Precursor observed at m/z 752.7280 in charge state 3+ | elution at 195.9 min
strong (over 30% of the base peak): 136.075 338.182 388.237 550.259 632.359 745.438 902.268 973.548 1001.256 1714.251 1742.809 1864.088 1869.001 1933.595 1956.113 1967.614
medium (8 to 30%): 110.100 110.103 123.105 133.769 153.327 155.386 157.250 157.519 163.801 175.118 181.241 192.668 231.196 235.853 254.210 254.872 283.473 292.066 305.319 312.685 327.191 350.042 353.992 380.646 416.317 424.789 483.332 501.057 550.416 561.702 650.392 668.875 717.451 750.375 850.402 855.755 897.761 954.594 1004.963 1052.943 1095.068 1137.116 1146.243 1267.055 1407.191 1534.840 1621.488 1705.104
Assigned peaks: {"y(1)": 175.118, "y(2)": 338.182, "y(4)": 550.259, "y(6)": 750.375, "b(2)": 388.237, "b(4)": 632.359, "b(5)": 745.438, "b(7)": 973.548, "Imm-Y": 136.075}
Candidate sequences:
1. [+229.1629]-ASPFLIDYIEQSIPDYR, 0.99
PTMs: a TMT 6/10/11-plex tag on the N-terminus; Elemental formula: C102[13C]4H159N22[15N]O31; Monoisotopic mass: 2255.1677 Da; Mass error: -2.4 ppm; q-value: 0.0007; Species: Mytilus galloprovincialis; Precursor neutral mass: 2255.162 Da

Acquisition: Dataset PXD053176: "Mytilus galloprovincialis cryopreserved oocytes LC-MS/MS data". Sample species: Mytilus galloprovincialis. Proteins were subjected to digestion with trypsin. Which instrument? LTQ Orbitrap Elite.